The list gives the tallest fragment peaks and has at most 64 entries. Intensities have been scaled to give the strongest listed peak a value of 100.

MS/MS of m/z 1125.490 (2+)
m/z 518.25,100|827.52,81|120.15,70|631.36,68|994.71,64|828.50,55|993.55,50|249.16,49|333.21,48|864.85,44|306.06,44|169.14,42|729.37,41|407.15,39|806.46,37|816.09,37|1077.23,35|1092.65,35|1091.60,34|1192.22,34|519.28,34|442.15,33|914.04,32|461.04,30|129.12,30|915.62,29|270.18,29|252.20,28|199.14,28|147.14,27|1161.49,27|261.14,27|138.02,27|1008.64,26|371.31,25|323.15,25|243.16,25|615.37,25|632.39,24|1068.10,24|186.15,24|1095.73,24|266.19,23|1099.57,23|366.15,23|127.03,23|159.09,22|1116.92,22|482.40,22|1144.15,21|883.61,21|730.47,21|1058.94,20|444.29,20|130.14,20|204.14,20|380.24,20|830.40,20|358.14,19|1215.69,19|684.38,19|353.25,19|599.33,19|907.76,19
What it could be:
1) SAFTPATATGSS[Phospho]PS[Phospho]PVLGQGEK (50%)
2) SAFTPAT[Phospho]ATGSSPS[Phospho]PVLGQGEK (15%)
3) SAFTPATAT[Phospho]GSSPS[Phospho]PVLGQGEK (10%)
4) SAFTPATATGS[Phospho]SPS[Phospho]PVLGQGEK (10%)
The peaks do not settle the modification site.
Organism: Homo sapiens
Measured neutral mass: 2248.965 Da
Peak annotations (best match): 147.14: y1; 333.21: y3; 461.04: y4; 518.25: y5; 631.36: y6; 827.52: y8; 994.71: y9; 1091.60: y10; 159.09: b2; 306.06: b3; 407.15: b4; 129.12: y1-18; 444.29: y4-17; 993.55: y10-98; 729.37: b8-18; 830.40: b9-18; 120.15: immonium F; 519.28: y5 13C; 632.39: y6 13C; 828.50: y8 13C

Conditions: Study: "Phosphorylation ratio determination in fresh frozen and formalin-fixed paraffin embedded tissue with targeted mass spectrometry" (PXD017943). The sample under study is from Homo sapiens. Measurements were performed with Orbitrap Fusion Lumos as the instrument. Low-resolution MS/MS; allow 0.5 m/z on fragment masses.